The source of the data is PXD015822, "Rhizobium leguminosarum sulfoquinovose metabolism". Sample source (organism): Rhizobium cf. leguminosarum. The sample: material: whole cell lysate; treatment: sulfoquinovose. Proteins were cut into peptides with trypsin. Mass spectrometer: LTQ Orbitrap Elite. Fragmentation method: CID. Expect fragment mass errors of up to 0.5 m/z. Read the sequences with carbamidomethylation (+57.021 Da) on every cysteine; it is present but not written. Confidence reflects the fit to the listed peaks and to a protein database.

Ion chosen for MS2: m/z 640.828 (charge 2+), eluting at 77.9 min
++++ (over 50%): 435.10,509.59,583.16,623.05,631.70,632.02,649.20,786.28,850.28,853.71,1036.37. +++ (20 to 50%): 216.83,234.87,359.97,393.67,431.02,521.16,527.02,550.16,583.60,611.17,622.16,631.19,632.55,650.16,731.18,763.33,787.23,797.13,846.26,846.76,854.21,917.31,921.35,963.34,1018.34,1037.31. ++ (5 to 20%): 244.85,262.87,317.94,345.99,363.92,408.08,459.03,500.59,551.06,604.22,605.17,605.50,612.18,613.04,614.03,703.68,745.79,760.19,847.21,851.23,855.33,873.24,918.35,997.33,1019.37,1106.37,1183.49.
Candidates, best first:
  PFDASLELFNK (confidence 99%)
PTMs: none
Molecular formula: C60H89N13O18
Calculated mass: 1279.6449 Da
Cleavages seen: 8 of 10
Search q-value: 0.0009
Observed mass: 1279.641 Da
Residues whose order the peaks leave open: F9-K11
Labelled peaks: 408.08 is y3, 521.16 is y4, 763.33 is y6, 850.28 is y7, 921.35 is y8, 1036.37 is y9, 1183.49 is y10, 244.85 is b2, 359.97 is b3, 431.02 is b4, 631.19 is b6, 760.19 is b7, 873.24 is b8, 1018.34 is y9-H2O, 1106.37 is a10, 631.70 is precursor-H2O²⁺, 851.23 is y7 iso1, 1037.31 is y9 iso1